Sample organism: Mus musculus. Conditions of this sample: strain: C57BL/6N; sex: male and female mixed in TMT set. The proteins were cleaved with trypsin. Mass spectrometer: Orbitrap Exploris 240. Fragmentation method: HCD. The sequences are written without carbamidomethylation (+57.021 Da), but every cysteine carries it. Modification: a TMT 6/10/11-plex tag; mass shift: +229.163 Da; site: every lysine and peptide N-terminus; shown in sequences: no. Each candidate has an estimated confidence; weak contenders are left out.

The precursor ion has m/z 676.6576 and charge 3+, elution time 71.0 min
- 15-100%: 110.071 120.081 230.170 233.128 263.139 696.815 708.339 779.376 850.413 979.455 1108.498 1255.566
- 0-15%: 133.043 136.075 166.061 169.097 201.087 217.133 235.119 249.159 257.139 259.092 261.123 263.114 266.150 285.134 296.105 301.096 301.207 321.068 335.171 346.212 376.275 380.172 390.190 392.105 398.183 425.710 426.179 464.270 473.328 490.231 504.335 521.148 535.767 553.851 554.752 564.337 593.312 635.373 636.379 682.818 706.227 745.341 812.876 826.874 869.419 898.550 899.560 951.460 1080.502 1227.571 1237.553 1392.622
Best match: AYEDAAEEFHPYIPF
Confidence: high
Precursor mass error: -0.3 ppm | Explained intensity: 81% | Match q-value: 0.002 | Protein: Calsequestrin-1 (Casq1, O09165) | Residues: 196-210 | Measured neutral mass: 2026.951 Da | Termini: one end was not made by the enzyme | Stretches of unproven order: P14-F15
Interpreted peaks: y2+ (263.139), b1+ (301.207), b2+ (464.270), b3+ (593.312), b4+ (708.339), b5+ (779.376), b6+ (850.413), b7+ (979.455), b8+ (1108.498), b9+ (1255.566), b10+ (1392.622), b10++ (696.815), b11++ (745.341), b12++ (826.874), b9-H2O+ (1237.553), a7+ (951.460), a8+ (1080.502), a9+ (1227.571), internal-AE (201.087), internal-PY-CO (233.128), internal-HP (235.119), internal-FH-CO (257.139), internal-EE (259.092), internal-PY (261.123), internal-FH (285.134), internal-HPY (398.183), imm(H) (110.071), imm(F) (120.081), imm(Y) (136.075), cleaved tag (230.170)